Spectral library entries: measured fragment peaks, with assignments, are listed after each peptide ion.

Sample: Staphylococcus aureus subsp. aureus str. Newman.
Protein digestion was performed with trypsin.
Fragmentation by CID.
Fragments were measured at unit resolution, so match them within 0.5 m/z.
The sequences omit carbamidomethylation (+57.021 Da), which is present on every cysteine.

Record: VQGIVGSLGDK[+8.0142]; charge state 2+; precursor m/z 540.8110
228.22 20 b2
240.12 7
268.21 6 b3-NH3
285.18 6 b3
286.24 7
297.30 8
337.18 8
355.27 7
370.37 15 a4
398.27 15 b4
408.28 35
426.25 20
447.86 10
482.47 10 y10-H2O^2
491.47 15 y10^2
497.41 10 b5
511.44 9
522.71 25
523.39 38
524.41 38
525.50 7
528.86 9
531.66 93 parent-H2O^2
532.37 24
584.41 25 y6
637.52 58
644.96 71
682.64 16
683.49 48 y7
692.28 9
708.55 24
766.46 11
794.82 7
795.62 35
796.54 7
837.62 10
852.74 7
853.62 100 y9
909.61 6 b10-NH3
910.62 6
Reliability: confident